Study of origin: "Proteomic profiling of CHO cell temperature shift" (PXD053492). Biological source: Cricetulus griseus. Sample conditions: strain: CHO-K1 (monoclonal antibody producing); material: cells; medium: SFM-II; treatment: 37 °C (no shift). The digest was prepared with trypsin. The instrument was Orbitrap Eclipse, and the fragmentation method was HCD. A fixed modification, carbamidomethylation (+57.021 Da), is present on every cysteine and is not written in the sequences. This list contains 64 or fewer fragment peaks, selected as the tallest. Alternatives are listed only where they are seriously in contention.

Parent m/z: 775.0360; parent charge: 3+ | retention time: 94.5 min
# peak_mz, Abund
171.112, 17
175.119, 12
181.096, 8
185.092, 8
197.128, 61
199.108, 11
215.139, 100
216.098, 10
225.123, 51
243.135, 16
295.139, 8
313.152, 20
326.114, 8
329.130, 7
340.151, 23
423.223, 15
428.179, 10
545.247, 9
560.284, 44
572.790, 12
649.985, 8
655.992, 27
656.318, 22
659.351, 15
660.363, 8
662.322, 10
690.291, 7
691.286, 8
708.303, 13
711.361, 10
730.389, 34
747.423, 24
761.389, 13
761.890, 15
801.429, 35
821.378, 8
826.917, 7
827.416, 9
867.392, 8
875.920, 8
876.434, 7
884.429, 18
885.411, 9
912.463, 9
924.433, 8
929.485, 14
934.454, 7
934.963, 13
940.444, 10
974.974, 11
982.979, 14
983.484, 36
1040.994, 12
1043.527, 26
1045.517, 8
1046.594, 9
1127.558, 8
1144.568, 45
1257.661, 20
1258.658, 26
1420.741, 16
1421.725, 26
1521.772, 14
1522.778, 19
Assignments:
171.11 → int(AV)
181.10 → int(PT-H2O)
199.11 → int(PT)
215.14 → a2
216.10 → int(TN)
225.12 → b2-H2O
243.14 → b2
340.15 → b3-H2O
423.22 → y3
560.28 → y4
572.79 → y10 2+
659.35 → y5
730.39 → y6
761.39 → y13 2+
761.89 → y13 2+ isotope
801.43 → y7
826.92 → y14 2+
827.42 → y14 2+ isotope
875.92 → y15-NH3 2+
884.43 → y15 2+
912.46 → y8-NH3
929.49 → y8
974.97 → y17-NH3 2+
983.48 → y17 2+
1040.99 → y18 2+
1043.53 → y9
1127.56 → y10-NH3
1144.57 → y10
1257.66 → y11
1258.66 → y11 isotope
1420.74 → y12
1521.77 → y13
1522.78 → y13 isotope
Peptide call: ELDPTN[+0.9840]MTYITNQAAVHFEK
Confidence in the match: 0.85
Runners-up: ELDPTNMTYITNQAAVHFEK picked at isotope +1 (prob. 0.10)
The extra dalton could be deamidation or an isotope peak.
Theoretical neutral mass: 2322.0838 Da | Intensity explained: 64% | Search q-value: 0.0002 | Neutral mass: 2322.086 Da | Order not shown by the fragments: E1-L2, P4-T5, F18-K20